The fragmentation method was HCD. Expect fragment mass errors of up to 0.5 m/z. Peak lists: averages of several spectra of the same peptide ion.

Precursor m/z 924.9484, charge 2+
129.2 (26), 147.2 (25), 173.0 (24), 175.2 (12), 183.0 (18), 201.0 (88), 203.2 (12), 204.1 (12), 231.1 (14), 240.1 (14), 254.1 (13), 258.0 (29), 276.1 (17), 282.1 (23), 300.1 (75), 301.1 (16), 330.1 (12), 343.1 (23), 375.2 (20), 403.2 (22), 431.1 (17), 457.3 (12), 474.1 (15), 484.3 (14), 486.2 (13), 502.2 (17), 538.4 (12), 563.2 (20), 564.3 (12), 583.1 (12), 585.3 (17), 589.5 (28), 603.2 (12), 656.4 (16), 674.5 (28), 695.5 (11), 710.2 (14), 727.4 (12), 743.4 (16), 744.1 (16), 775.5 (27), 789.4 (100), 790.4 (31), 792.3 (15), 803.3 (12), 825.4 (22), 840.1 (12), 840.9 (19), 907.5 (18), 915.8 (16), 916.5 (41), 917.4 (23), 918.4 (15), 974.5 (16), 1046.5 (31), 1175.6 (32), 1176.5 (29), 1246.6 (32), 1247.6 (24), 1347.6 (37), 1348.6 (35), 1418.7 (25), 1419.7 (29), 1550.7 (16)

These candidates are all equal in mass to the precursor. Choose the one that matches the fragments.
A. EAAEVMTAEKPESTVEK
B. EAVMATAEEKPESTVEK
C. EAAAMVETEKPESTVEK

B (EAVMATAEEKPESTVEK). Series b and y, matched ions: 9 for A, 20 for B and 11 for C.

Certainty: firm, 99%
Labelled peaks: 129.2 (y1-H2O); 147.2 (y1); 173.0 (a2); 183.0 (b2-H2O); 201.0 (b2); 258.0 (y2-H2O); 276.1 (y2); 282.1 (b3-H2O); 300.1 (b3); 375.2 (y3); 403.2 (a4); 431.1 (b4); 484.3 (b5-H2O); 502.2 (b5); 563.2 (y5); 585.3 (b6-H2O); 603.2 (b6); 656.4 (b7-H2O); 674.5 (y12^2); 775.5 (y14^2); 789.4 (y7); 790.4 (y7 13C); 803.3 (b8); 915.8 (parent-H2O^2); 1046.5 (y9); 1175.6 (y10); 1176.5 (y10 13C); 1246.6 (y11); 1247.6 (y11 13C); 1347.6 (y12); 1348.6 (y12 13C); 1418.7 (y13)